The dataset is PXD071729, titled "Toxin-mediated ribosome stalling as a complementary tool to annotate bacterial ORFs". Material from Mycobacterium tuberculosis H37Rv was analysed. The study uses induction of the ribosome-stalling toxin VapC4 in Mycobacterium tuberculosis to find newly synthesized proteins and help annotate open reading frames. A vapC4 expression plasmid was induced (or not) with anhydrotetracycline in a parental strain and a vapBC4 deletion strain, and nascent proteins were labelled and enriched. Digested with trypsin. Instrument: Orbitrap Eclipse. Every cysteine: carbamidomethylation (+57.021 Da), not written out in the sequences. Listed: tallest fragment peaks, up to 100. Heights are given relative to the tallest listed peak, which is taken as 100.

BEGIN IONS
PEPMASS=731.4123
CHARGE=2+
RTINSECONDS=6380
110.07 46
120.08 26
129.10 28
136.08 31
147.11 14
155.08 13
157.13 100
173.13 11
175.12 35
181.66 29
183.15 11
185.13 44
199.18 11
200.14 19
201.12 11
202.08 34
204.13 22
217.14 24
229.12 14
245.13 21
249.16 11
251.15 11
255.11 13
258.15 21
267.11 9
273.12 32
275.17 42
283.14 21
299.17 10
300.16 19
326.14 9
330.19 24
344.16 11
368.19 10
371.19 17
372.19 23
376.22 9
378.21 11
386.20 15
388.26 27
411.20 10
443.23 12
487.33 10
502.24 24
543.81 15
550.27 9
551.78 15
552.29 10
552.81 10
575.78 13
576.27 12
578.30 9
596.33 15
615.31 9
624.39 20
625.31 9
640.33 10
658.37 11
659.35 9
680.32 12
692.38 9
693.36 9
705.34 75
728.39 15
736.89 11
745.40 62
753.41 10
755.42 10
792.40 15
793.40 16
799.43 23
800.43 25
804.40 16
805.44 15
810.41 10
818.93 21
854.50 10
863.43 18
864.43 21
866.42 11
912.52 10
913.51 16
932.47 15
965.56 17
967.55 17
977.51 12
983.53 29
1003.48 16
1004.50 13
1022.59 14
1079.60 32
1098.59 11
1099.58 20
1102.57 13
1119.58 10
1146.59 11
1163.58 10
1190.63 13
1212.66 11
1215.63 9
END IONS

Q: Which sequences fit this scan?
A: MLLHTILTYTQK [high]

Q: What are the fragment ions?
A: y1+ 147.11 | y2+ 275.17 | y3+ 376.22 | y5+ 640.33 | y6+ 753.41 | y8+ 967.55 | y9++ 552.81 | b2+ 245.13 | b5+ 596.33 | b9++ 543.81 | b11++ 658.37 | y1-H2O+ 129.10 | y2-NH3+ 258.15 | b5-H2O+ 578.30 | a2+ 217.14 | immonium H 110.07 | immonium Y 136.08
Likely also present: AINSAVFPGQQGGPLMHVIAGK (3+), giving b2+ 185.13 | y2+ 204.13 | b3+ 299.17 | b4+ 386.20 | y4+ 388.26 | y6+ 624.39 | b8+ 800.43 | y9+ 965.56 | y10+ 1022.59 | y11+ 1079.60